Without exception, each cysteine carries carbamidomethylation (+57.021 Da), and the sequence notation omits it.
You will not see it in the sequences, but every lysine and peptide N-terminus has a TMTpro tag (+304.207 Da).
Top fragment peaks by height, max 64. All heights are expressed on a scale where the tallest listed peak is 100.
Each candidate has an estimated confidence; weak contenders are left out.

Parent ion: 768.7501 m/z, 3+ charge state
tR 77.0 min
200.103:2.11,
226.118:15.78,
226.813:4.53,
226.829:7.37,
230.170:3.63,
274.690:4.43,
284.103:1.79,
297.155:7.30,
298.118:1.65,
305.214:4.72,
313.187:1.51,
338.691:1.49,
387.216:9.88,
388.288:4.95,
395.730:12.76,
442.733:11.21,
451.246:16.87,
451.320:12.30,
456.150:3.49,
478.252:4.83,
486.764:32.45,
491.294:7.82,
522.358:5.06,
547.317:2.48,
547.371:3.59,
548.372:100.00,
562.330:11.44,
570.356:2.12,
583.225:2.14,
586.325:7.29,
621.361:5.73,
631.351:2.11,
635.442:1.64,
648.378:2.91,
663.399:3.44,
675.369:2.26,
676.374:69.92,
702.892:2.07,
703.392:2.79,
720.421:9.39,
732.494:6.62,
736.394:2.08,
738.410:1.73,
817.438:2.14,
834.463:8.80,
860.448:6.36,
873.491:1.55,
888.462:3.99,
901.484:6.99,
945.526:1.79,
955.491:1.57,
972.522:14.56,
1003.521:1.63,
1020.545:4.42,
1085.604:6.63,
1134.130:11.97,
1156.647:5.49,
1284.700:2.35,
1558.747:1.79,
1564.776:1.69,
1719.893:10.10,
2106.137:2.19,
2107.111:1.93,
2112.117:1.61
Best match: WANPQALAQWNGDPK - confident
Formula: C93[13C]14H160N24[15N]4O28; Protein's organism: Bdellovibrio bacteriovorus; Neutral mass: 2303.228 Da
Fragment matches: QA internal 200.103; PQ internal 226.118; y(2)^2+ 274.690; PQA internal 297.155; intact tag 305.214; QAL internal 313.187; y(1) 451.320; b(1) 491.294; y(2) 548.372; b(2) 562.330; a(3) 648.378; y(3) 663.399; b(3) 676.374; y(4)-NH3 703.392; y(4) 720.421; y(5)-NH3 817.438; y(5) 834.463; a(5) 873.491; b(5) 901.484; b(6)-NH3 955.491; b(6) 972.522; y(6)-NH3 1003.521; y(6) 1020.545; b(7) 1085.604; b(8) 1156.647; b(9) 1284.700

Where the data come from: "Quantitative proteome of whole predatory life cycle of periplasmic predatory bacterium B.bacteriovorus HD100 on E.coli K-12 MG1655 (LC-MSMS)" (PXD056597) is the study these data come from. Organism(s): Bdellovibrio bacteriovorus HD100. Conditions of this sample: strain: HD100 and K-12 MG1655; material: cell pellet; genotype: wild type; medium: Ca/HEPES buffer. The enzyme used for digestion was trypsin. Data acquired on Orbitrap Fusion Lumos.